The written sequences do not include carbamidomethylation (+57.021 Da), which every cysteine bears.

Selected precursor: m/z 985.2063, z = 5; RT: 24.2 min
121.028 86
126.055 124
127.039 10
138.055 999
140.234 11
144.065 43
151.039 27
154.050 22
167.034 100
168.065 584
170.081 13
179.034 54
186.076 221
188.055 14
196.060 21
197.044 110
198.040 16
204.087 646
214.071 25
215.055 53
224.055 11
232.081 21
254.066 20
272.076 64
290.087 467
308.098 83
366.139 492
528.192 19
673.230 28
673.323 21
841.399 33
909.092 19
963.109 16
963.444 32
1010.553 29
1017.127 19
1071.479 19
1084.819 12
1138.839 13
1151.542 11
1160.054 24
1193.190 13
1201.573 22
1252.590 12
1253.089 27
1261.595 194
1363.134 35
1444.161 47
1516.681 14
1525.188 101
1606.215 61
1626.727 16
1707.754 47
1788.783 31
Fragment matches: no ion series assigned
Sequences that fit: no peptide assigned

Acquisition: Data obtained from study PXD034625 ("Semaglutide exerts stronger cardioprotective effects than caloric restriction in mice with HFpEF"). Biological source: Mus musculus. The sample: material: blood plasma. Enzymatic digestion was performed using trypsin. MS/MS fragmentation: HCD.